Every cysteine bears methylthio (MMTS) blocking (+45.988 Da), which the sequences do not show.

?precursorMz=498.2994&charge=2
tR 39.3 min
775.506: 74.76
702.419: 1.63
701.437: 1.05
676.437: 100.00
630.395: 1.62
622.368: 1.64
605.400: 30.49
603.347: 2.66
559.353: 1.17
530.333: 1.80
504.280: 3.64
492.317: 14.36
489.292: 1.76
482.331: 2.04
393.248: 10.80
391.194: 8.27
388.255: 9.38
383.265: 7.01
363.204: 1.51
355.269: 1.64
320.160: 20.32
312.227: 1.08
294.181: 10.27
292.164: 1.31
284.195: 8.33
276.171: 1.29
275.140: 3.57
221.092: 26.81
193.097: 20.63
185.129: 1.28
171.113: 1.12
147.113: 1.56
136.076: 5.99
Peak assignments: 676.437 y6; 775.506 y7; 605.400 y5; 221.092 b2; 193.097 a2; 320.160 b3; 492.317 y4; 393.248 y3; 294.181 y2; 388.255 y7^2+; 284.195 int. VAI; 391.194 b4; 383.265 int. VAIV; 136.076 immonium Y; 504.280 b5; 603.347 b6; 489.292 p-H2O^2+; 702.419 b7; 147.113 y1; 363.204 a4; 292.164 a3; 276.171 y2-H2O; 185.129 int. AI; 171.113 int. VA; 312.227 int. IVV
Putative peptide: GYVAIVVFK
Probability: 99%
PTMs: none; Theoretical neutral mass: 994.5852 Da; Cleavages seen: 7 of 8; Source protein: Dynein light chain (Tb10.70.2520, Q38BD2); Residues: 102-110; Protein's organism: Trypanosoma brucei; Precursor neutral mass: 994.584 Da; Stretches of unproven order: G1-Y2

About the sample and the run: Sampled organism(s): Trypanosoma brucei. The study examines how PIH proteins, acting as cytoplasmic assembly factors, contribute to outer dynein arm assembly in Trypanosoma brucei. Proximity labelling (BioID) of four PIH proteins was performed, and cytosolic outer dynein arm complexes were pulled down via YFP-tagged intermediate chain IC1 from wild-type and PIH1D1 RNAi-depleted cells (72 h induction) to identify interactors. Sample conditions: genotype: PIH1D1 RNAi knockdown. Digestion of the proteins employed trypsin. Note that the instrument was TripleTOF 5600.